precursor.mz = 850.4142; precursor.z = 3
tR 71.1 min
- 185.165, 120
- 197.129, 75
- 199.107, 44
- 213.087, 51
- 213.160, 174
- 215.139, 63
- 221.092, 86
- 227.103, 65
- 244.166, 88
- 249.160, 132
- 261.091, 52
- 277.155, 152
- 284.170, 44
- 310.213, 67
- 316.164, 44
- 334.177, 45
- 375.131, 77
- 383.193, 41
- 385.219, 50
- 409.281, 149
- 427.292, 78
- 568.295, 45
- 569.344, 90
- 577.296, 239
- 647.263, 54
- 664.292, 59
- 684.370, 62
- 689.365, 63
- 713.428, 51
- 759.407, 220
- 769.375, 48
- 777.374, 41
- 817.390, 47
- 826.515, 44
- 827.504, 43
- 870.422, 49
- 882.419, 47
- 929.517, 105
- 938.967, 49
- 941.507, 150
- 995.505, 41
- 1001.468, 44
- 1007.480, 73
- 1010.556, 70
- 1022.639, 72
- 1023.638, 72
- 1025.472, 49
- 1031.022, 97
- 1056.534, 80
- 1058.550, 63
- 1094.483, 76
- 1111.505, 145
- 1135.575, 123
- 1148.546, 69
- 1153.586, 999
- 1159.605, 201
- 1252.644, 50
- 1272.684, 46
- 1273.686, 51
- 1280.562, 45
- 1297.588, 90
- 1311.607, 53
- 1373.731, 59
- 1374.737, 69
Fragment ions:
  284.170 y2 +HK
  385.219 y3 +T
  569.344 y5 +AL
  684.370 y6 +D
  941.507 y9 +GSL
  1056.534 y10 +D
  1153.586 y11 +P
  577.296 y11++
  1252.644 y12 +V
  221.092 b2 +YG
  334.177 b3 +I
  664.292 b6 +SNE
  777.374 b7 +L
  1111.505 b10 +GYN
  1297.588 b11 +W
  1135.575 y11-H2O
  568.295 y11-H2O++
  316.164 b3-H2O
  647.263 b6-NH3
  1094.483 b10-NH3
  1280.562 b11-NH3
  197.129 internal VP
  213.087 internal PD
  215.139 internal LT
Proposed sequence: YGISNELGYNWVPDGSLDALTHK [0.99]
Formula: C115H169N29O37
Theoretical neutral mass: 2548.2234 Da
Error: -1.0 ppm
Matched intensity: 47%
Bonds covered: 13 of 22
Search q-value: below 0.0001
Residues the ladder does not order: Y1-G2, S4-E6, G8-N10, G15-L17, A19-L20, H22-K23
Likely also present: VIITITEGIPVADMVK, 2+, precursor 849.99. Ions: b2 213.160, b4 427.292, y7 759.407, y9 929.517, y10 1058.550, y11 1159.605, y12 1272.684, y13 1373.731

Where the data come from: Sample origin: Maribacter sp. MAR_2009_72. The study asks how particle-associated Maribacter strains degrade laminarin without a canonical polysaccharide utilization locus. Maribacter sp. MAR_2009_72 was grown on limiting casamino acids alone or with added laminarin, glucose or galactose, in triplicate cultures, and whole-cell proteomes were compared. Experimental condition: strain: MAR_2009_72 (DSM 29384); material: cells; medium: HaHa_100V with 0.3 g/L casamino acids; treatment: galactose; dose: 2 g/L; time: harvest at OD600 0.25. Digestion enzyme: trypsin. Fragmentation was carried out by HCD, with Q Exactive HF as the instrument.